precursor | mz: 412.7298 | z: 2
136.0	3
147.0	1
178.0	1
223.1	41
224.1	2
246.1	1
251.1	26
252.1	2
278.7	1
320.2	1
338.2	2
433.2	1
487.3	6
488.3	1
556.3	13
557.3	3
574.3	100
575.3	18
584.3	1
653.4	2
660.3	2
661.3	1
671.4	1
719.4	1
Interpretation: SYSIQVK - 0.98
Monoisotopic mass: 823.4440 Da | Mass error: +1.3 ppm | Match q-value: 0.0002 | Precursor neutral mass: 823.445 Da | Order not fixed by the main ion series: S1-Y2, I4-Q5
Peak annotations:
- 147.0: y1 +K
- 246.1: y2 +V
- 487.3: y4 +IQ
- 574.3: y5 +S
- 251.1: b2 +SY
- 556.3: y5-18
- 223.1: a2
- 136.0: imm. Y
- 488.3: y4 iso1
- 575.3: y5 iso1

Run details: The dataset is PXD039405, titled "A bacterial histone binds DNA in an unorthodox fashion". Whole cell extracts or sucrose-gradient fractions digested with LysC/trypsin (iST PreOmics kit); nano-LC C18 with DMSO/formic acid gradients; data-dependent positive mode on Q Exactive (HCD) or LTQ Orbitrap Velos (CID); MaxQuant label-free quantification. Recorded for this sample: organism: Bdellovibrio bacteriovorus; material: cells; extract: sucrose gradient top fraction (soluble cytosolic proteins); method: LTQ Orbitrap Velos, CID, 120 min stepped gradient. Enzyme used for proteolysis: trypsin. The fragments were produced by CID. Fragments were measured at unit resolution, so match them within 0.5 m/z.